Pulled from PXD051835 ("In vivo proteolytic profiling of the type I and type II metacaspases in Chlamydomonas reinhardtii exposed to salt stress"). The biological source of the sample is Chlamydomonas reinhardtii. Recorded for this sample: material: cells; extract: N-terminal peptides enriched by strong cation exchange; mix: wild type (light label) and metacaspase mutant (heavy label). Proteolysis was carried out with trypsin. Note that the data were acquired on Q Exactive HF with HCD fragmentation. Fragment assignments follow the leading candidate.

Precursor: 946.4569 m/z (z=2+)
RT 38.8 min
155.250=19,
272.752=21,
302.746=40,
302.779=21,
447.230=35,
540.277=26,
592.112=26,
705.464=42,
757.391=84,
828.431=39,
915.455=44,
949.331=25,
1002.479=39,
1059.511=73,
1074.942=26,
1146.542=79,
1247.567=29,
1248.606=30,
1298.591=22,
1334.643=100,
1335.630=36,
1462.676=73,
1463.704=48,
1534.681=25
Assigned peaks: 1334.643: y_16 | 757.391: y_9 | 1146.542: y_14 | 1462.676: y_18 | 1059.511: y_13 | 915.455: y_11 | 828.431: y_10 | 1002.479: y_12 | 447.230: y_5 | 1247.567: y_15 | 540.277: b_7-H2O
Putative peptide: VTSAAGASTSGSSAPAAAAGSGR
Estimated confidence: fairly confident
Alternative assignments: nothing close
Modifications: none | Share of listed intensity explained: 62% | Cleavages seen: 10 of 22 | Source protein: Uncharacterized protein (CHLRE_06g278147v5, A0A2K3DP04) | Residues: 219-241 | Organism: Chlamydomonas reinhardtii | Measured neutral mass: 1890.899 Da | Residues whose order the peaks leave open: V1-A5, G6-A7, P15-A18, A19-R23